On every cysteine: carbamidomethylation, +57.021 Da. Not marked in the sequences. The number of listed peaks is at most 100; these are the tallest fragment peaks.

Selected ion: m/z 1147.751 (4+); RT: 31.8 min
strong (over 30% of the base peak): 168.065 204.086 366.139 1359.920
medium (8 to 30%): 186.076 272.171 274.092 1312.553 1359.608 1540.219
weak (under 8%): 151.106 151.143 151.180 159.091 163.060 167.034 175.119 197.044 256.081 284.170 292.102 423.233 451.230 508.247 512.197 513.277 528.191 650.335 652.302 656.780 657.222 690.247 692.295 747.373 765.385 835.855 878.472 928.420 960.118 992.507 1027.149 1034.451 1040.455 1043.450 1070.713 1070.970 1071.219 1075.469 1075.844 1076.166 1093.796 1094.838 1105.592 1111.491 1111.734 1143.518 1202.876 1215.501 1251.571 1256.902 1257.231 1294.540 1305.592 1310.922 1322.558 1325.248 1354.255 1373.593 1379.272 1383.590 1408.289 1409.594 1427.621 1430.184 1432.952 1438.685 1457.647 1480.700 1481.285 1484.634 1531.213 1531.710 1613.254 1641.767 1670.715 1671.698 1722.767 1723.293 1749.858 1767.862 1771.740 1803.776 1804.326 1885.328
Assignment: AEIHGGSLINLTWTAPGDDYDHGTAHK with an N-glycan of about 1712 Da, composition not settled (confidence 0.90)
Observed mass: 4586.975 Da
Peaks accounted for: y2 284.170, y5 513.277, y6 650.335, y8 928.420, y9 1043.450, y11 1215.501, y12 1312.553, y12^2+ 656.780, y13 1383.590, y13^2+ 692.295, y14 1484.634, y15 1670.715, y15^2+ 835.855, y16 1771.740, b4 451.230, b5 508.247, b7 652.302, b8 765.385, b9 878.472, b10 992.507, b11 1105.592, y12-H2O 1294.540, b8-H2O 747.373, a4 423.233, HexNAc-2H2O oxonium 168.065, HexNAc-H2O oxonium 186.076, HexNAc oxonium 204.086, HexHexNAc oxonium 366.139, HexHexNAcFuc oxonium 512.197, Hex2HexNAc oxonium 528.191, Y1^3+ 1027.149, Y1+Fuc^3+ 1075.844, Y2^3+ 1094.838, Y2+Fuc^3+ 1143.518, Y4^3+ 1202.876, Y5^3+ 1256.902, Y0^2+ 1438.685, Y1^2+ 1540.219, Y1+Fuc^2+ 1613.254, Y2^2+ 1641.767, Y3^2+ 1722.767, immonium W 159.091, Y5^3+ M+1 1257.231

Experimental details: Proteins digested either in solution (ISD) or by protein aggregation capture (PAC); optional plasma pretreatments coded SMSC and RPR; LC-MS/MS proteomics. Protease for the digest: trypsin. Fragmentation used: HCD.